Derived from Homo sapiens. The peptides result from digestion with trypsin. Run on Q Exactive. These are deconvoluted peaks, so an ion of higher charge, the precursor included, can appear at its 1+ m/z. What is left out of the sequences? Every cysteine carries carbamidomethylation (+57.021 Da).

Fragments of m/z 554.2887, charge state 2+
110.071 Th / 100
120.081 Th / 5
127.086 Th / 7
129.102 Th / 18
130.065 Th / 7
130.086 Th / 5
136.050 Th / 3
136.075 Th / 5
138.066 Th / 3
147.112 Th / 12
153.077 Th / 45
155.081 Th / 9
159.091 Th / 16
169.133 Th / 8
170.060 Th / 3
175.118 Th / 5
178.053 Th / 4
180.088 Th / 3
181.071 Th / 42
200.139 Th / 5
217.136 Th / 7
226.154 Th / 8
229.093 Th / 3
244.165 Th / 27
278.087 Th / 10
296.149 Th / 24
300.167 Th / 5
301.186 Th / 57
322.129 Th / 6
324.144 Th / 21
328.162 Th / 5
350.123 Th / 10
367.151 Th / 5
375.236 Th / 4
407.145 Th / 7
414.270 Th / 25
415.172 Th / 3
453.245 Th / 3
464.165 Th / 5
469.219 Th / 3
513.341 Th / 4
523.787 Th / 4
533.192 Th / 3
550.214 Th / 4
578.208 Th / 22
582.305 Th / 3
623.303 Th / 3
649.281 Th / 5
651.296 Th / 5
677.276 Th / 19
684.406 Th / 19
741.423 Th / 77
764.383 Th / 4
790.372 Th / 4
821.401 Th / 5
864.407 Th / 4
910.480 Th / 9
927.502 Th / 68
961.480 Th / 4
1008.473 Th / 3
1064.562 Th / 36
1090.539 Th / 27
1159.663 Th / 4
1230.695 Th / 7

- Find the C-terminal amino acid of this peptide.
  Lysine [K].

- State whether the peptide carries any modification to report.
  Yes, it bears carbamylation on the N-terminus.

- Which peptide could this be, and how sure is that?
  [+43.0058]-HWGGNVLGPK
Estimated confidence: probable

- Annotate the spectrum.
  147.112 is y1, 244.165 is y2, 301.186 is y3, 414.270 is y4, 513.341 is y5, 684.406 is y7, 741.423 is y8, 927.502 is y9, 181.071 is b1, 367.151 is b2, 864.407 is b8, 129.102 is y1-H2O, 130.086 is y1-NH3, 226.154 is y2-H2O, 910.480 is y9-NH3, 578.208 is b5-NH3, 677.276 is b6-NH3, 153.077 is a1, 127.086 is internal-GP-CO, 155.081 is internal-GP, 229.093 is internal-GGN, 328.162 is internal-GGNV, 415.172 is internal-WGGN, 110.071 is imm(H), 159.091 is imm(W)